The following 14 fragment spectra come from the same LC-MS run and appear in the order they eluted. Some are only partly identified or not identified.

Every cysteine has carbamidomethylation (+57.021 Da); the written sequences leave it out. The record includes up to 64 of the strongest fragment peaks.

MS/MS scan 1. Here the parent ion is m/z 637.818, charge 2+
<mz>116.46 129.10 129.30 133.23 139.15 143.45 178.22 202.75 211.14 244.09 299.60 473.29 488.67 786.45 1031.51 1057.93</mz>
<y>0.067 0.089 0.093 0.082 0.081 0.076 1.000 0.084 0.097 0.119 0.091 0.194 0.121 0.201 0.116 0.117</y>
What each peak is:
ion	m/z
y4	473.29
y6 +AK[GG]	786.45
b2 +NE	244.09
Match: NENMAK[GG]GLQR
ID confidence: 90%
Species: Homo sapiens
Residues whose order the peaks leave open: N1-E2, N3-M4, A5-K6, G7-R10

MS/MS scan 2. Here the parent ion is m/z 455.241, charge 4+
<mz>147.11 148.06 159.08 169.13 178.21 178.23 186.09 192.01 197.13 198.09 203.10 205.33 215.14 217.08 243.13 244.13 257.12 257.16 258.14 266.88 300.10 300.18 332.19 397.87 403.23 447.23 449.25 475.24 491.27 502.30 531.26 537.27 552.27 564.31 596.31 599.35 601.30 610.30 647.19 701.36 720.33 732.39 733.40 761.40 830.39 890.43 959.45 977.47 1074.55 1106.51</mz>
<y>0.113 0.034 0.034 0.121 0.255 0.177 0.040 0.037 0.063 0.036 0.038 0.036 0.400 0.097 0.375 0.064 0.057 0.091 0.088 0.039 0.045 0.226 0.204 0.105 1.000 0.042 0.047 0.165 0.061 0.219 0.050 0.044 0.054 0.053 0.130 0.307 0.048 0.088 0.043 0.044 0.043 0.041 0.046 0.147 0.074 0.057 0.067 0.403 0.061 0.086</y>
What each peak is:
ion	m/z
y1 +K	147.11
y3 +GQ	332.19
y4 +A	403.23
y5 +V	502.30
y6 +P	599.35
y6^2	300.18
b2 +IE	243.13
b10^2	610.30
y2-H2O	257.16
y2-NH3	258.14
b10-H2O^2	601.30
a2	215.14
internal PV-CO	169.13
internal GQ	186.09
internal PV	197.13
internal ES	217.08
internal AGQ	257.12
Match: IESEK[GG]GKDAFPVAGQK
ID confidence: 45%
Other possibilities: IESEKGK[GG]DAFPVAGQK (45%)
These differ only in where the modification sits.
Species: Homo sapiens

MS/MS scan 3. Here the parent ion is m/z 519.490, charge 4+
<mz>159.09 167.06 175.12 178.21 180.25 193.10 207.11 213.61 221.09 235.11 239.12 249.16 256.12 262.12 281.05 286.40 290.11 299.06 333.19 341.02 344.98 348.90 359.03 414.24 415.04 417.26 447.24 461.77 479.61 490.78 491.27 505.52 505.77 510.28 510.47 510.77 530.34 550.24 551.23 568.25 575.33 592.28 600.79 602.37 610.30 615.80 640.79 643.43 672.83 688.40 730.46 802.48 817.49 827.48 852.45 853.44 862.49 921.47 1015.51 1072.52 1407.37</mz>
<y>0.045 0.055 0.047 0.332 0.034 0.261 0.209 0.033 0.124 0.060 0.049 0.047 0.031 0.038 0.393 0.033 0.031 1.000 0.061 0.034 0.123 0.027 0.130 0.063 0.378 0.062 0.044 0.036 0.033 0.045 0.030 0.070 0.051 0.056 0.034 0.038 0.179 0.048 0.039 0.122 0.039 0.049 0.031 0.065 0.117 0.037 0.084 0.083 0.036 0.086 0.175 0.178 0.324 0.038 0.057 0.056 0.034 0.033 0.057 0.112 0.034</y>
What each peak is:
ion	m/z
y2 +WK	333.19
y3 +N	447.24
y4 +Y	610.30
y5 +K[GG]	852.45
y6 +Y	1015.51
y7 +G	1072.52
y8^2 +Q	600.79
y10^2 +GS	672.83
b2 +TH	239.12
b5^2 +SQG	256.12
b6 +G	568.25
y8-NH3^2	592.28
b6-H2O	550.24
b6-NH3	551.23
imm(W)	159.09
Match: THSQGGYGSQGYK[GG]YNWK
ID confidence: 90%
Species: Homo sapiens
Residues whose order the peaks leave open: T1-H2, S3-G5, G8-S9, W16-K17

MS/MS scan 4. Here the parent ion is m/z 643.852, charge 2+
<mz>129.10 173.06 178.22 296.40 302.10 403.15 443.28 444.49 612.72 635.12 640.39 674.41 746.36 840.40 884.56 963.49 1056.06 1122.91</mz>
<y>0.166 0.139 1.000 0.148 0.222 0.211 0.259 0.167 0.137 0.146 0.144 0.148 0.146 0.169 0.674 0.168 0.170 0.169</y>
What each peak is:
ion	m/z
y5	674.41
y7 +PL	884.56
b2 +DG	173.06
b3 +E	302.10
b4 +T	403.15
y1-H2O	129.10
Match: DGETPLIK[GG]ATK
ID confidence: 90%
Species: Homo sapiens
Residues whose order the peaks leave open: D1-G2, P5-L6, I7-K11

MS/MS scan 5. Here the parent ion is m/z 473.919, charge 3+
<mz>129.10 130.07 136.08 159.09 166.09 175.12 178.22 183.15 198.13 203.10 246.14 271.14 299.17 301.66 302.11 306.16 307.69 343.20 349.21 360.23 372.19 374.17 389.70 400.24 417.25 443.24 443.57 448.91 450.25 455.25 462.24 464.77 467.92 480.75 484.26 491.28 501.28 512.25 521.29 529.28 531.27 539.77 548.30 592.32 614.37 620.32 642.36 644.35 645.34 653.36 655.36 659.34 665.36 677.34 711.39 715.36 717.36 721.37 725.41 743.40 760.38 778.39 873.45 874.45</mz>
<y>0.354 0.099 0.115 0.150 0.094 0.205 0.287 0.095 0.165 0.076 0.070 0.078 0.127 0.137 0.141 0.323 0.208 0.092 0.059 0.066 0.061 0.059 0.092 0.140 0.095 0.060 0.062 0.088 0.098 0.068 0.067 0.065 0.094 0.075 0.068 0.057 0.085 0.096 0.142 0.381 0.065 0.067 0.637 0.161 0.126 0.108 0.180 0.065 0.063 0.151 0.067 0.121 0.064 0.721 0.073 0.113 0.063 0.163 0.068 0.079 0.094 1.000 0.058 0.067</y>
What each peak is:
ion	m/z
y1 +R	175.12
y2 +M	306.16
y3 +K[GG]	548.30
y4 +E	677.34
y5 +T	778.39
y5^2	389.70
b3 +KVD	343.20
b4 +W	529.28
b5 +L	642.36
y3-NH3	531.27
y4-H2O	659.34
y5-H2O	760.38
y6-NH3	874.45
b4-NH3	512.25
a4	501.28
a5	614.37
precursor-H2O^3	467.92
internal DW	302.11
imm(W)	159.09
Match: KVDWLTEK[GG]MR
ID confidence: 99%
Species: Homo sapiens
Residues whose order the peaks leave open: K1-D3

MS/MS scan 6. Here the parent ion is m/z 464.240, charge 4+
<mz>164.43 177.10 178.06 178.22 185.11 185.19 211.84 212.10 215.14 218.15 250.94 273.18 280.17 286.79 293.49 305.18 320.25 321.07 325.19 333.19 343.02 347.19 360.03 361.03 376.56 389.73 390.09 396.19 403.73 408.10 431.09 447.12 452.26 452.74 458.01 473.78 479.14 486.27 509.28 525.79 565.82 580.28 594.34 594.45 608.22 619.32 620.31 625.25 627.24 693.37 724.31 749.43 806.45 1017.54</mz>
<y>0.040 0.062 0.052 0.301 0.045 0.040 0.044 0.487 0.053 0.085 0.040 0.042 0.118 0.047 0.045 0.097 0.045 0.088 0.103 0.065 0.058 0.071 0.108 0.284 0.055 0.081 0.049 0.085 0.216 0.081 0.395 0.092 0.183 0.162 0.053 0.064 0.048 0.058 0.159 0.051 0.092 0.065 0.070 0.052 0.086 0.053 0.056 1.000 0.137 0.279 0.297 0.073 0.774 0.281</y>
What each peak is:
ion	m/z
y2 +AK	218.15
y3 +S	305.18
y5 +CC	625.25
y6 +V	724.31
b4	580.28
b5 +I	693.37
b5^2	347.19
b6 +L	806.45
b6^2	403.73
b7^2 +P	452.26
b8 +N	1017.54
b8^2	509.28
b9^2 +L	565.82
y5-NH3	608.22
internal PN	212.10
internal CC	321.07
internal LPN	325.19
internal CCS-H2O	390.09
internal CCS	408.10
Match: K[GG]AHEILPNLVCCSAK
ID confidence: 99%
Species: Homo sapiens
Residues whose order the peaks leave open: K1-E4, A14-K15

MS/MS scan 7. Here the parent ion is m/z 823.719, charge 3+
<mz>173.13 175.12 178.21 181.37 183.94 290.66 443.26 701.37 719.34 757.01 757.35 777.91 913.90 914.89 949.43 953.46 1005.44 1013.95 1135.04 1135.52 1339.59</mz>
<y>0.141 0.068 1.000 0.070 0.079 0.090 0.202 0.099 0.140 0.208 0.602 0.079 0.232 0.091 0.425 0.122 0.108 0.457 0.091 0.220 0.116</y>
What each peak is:
ion	m/z
y1 +R	175.12
y6	701.37
y8 +HD	953.46
y11 +QEE	1339.59
y15^2	913.90
y16^2 +A	949.43
y17^2 +E	1013.95
y18^2 +K[GG]	1135.04
b3 +SLK[GG]	443.26
y17-NH3^2	1005.44
a2	173.13
Match: SLK[GG]EAENLMQEEHDNQANVR
ID confidence: 90%
Species: Homo sapiens
Residues whose order the peaks leave open: S1-L2, E6-M9, Q10-E12, H13-D14, N15-V19

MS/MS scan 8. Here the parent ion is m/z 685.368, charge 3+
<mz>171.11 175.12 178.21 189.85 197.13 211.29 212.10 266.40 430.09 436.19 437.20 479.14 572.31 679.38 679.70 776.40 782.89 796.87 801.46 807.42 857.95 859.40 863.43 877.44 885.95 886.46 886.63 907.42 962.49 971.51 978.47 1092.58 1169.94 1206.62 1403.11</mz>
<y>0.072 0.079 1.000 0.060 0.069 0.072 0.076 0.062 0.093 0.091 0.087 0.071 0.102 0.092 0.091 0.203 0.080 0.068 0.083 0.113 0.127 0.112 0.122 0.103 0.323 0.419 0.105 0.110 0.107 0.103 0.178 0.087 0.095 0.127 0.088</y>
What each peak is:
ion	m/z
y3 +CEK	436.19
y6 +LNI	776.40
y14^2	885.95
b2 +LG	171.11
y14-NH3^2	877.44
y16-NH3^2	962.49
b14-NH3^2	801.46
precursor-NH3^3	679.70
y14^2+i	886.46
Match: LGIGTK[GG]MLNHVLNICEK
ID confidence: 85%
Species: Homo sapiens
Residues whose order the peaks leave open: L1-G2, G4-V11, L12-I14, C15-K17

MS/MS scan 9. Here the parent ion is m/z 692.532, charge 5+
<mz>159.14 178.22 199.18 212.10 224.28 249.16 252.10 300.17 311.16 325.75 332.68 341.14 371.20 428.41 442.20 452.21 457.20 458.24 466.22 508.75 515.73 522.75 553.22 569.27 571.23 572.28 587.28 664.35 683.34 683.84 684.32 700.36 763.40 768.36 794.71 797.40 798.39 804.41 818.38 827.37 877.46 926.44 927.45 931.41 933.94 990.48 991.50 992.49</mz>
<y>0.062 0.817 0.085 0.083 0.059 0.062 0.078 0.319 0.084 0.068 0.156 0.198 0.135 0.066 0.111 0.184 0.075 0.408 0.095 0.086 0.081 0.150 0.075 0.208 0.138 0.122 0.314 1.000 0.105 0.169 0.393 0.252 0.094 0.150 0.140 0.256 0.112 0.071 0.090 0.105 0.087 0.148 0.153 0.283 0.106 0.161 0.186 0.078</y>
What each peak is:
ion	m/z
y5	664.35
y5^2	332.68
y7 +NV	877.46
y8 +N	991.50
b7	931.41
b8^2 +I	522.75
b9^2 +V	572.28
b15^2	933.94
b16^2 +L	990.48
b7-H2O^2	457.20
internal NVPF	458.24
Match: HK[GG]GEMAYIVVQNHMNLSENASNNVPFSWK
ID confidence: 90%
Species: Homo sapiens
Residues whose order the peaks leave open: H1-Y7, V10-N15, S17-S21, N23-V24, P25-K29

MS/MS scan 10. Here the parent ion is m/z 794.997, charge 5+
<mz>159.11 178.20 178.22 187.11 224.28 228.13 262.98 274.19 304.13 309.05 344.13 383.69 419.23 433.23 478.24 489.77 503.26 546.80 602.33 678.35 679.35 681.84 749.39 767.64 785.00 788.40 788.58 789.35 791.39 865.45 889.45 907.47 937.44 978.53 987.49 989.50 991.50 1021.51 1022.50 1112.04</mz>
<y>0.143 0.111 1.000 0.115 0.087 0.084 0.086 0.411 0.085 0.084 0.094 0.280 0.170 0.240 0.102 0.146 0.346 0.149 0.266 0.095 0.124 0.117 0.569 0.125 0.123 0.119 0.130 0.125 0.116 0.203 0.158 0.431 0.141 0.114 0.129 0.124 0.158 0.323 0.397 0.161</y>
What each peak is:
ion	m/z
y2 +VR	274.19
y4 +ND	503.26
y5 +V	602.33
y6 +F	749.39
y8 +GT	907.47
y9 +N	1021.51
b2 +SV	187.11
b7^2	383.69
b8 +V	865.45
b8^2	433.23
b9 +I	978.53
b9^2	489.77
b10^2 +N	546.80
b17^2	937.44
b20^2 +HLV	1112.04
y8-H2O	889.45
a2	159.11
precursor-H2O^5	791.39
internal IN	228.13
Match: SVDKQHAVINYDASTDEHLVK[GG]DLGSLNGTFVNDVR
ID confidence: 90%
Species: Homo sapiens
Residues whose order the peaks leave open: S1-V2, D3-A7, Y11-E17, H18-V20, K21-L26, G28-T29, N32-D33, V34-R35

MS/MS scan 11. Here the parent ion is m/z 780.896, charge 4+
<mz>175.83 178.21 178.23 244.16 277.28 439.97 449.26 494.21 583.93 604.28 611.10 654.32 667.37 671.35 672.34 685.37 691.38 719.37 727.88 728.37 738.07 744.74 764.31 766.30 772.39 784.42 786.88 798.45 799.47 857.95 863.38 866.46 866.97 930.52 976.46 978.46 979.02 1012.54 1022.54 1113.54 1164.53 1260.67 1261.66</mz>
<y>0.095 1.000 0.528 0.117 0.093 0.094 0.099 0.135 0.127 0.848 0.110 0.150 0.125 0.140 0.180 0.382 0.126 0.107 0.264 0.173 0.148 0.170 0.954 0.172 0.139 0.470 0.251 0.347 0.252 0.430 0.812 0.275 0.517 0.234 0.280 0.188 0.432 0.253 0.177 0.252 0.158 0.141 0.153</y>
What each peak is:
ion	m/z
y5	604.28
y6 +C	764.31
y7 +V	863.38
y8 +L	976.46
y10 +ST	1164.53
b6	685.37
b7 +I	798.45
b8^2 +V	449.26
b9 +D	1012.54
b11 +TF	1260.67
b13^2 +HG	727.88
b14^2 +L	784.42
b15^2 +F	857.95
b16^2 +K[GG]	979.02
b17^2 +S	1022.54
b13-NH3^2	719.37
Match: LRNDSVIVDTFHGLFK[GG]STLVCPECAK
ID confidence: 99%
Species: Homo sapiens
Residues whose order the peaks leave open: L1-V6, T10-F11, H12-G13, P22-K26

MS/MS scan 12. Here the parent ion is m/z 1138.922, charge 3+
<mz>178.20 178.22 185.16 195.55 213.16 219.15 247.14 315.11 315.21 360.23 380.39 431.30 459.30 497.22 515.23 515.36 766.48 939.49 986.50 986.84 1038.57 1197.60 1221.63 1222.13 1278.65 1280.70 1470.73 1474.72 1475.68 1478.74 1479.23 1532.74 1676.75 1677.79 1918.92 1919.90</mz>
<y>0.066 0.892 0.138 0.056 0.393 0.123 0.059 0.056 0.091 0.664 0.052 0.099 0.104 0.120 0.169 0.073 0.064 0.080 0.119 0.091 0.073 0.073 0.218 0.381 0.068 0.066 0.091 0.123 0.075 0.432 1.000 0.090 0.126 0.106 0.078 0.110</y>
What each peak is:
ion	m/z
y5	515.36
y11	1197.60
y14 +GGY	1474.72
y16 +SD	1676.75
y17 +K[GG]	1918.92
y22^2	1221.63
y27^2	1478.74
b2 +IV	213.16
b3 +F	360.23
b4 +V	459.30
a2	185.16
a4	431.30
internal PGC	315.11
internal PGCSI	515.23
internal PLTIVK[GG]	766.48
y22^2+i	1222.13
y27^2+i	1479.23
Match: IVFVPGCSIPLTIVK[GG]SDGGYTYDTSDLAAIK
ID confidence: 90%
Species: Homo sapiens
Residues whose order the peaks leave open: I1-V2, P5-I9, P10-V14, S16-D17, G18-Y20, T21-D26, L27-K31

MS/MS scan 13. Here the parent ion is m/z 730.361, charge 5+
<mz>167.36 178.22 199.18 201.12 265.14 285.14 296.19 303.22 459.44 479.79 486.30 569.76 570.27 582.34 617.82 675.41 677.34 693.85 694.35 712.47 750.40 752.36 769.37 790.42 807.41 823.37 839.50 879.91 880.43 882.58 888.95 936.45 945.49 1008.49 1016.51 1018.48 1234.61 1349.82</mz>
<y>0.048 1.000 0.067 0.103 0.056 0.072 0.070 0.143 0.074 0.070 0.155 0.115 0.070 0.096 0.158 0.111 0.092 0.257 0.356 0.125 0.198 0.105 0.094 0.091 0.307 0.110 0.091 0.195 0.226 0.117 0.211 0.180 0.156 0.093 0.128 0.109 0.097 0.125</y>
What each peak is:
ion	m/z
y2 +KR	303.22
y6	677.34
y7 +L	790.42
y9 +SM	1008.49
y13^2	693.85
y14^2 +L	750.40
y15^2 +N	807.41
y16^2 +Y	888.95
y17^2 +L	945.49
b7	752.36
b13^2	823.37
b14^2 +I	879.91
b15^2 +L	936.45
y16-NH3^2	880.43
b9-H2O^2	570.27
y13^2+i	694.35
Match: SVAHEDIK[GG]YEQACILYNLGALHSMLGAMDKR
ID confidence: 90%
Species: Homo sapiens
Residues whose order the peaks leave open: S1-I7, K8-C13, G19-H22, S23-M24, G26-D29, K30-R31

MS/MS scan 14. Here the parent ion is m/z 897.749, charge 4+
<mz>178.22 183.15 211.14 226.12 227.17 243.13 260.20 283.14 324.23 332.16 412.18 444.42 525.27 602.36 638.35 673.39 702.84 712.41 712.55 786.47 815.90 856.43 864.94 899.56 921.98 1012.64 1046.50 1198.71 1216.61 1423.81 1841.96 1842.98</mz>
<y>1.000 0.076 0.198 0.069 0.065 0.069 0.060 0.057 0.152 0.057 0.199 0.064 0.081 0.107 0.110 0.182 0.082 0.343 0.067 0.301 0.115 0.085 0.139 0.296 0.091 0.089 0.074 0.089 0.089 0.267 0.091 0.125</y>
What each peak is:
ion	m/z
y2 +IK	260.20
y5 +DNI	602.36
y6 +A	673.39
y7 +I	786.47
y8 +I	899.56
y9 +I	1012.64
y11 +GE	1198.71
y14 +PGA	1423.81
y14^2	712.41
b3 +TMV	332.16
b8	1046.50
b10 +GI	1216.61
b15^2	864.94
b16 +I	1841.96
b15-NH3^2	856.43
internal IP-CO	183.15
internal IP	211.14
internal PGA	226.12
internal IE	243.13
internal PGAG	283.14
internal IPL	324.23
internal PGAGE	412.18
internal PGAGEI	525.27
b16+i	1842.98
Match: TMVSQQEK[GG]GIEGVQVIPLIPGAGEIIIADNIIK
ID confidence: 90%
Species: Homo sapiens
Residues whose order the peaks leave open: T1-V3, S4-K8, G9-I10, E11-V15, P17-I19, P20-A22, G23-E24, D29-I31, I32-K33

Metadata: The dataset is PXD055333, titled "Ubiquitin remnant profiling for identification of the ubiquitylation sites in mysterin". Organism(s): Homo sapiens. Recorded for this sample: strain: HEK293T; material: cells; genotype: mysterin wild type overexpression; extract: K-ε-GG ubiquitin remnant peptide enrichment. The digest was prepared with trypsin. Run on Orbitrap Fusion Lumos, fragmented with HCD.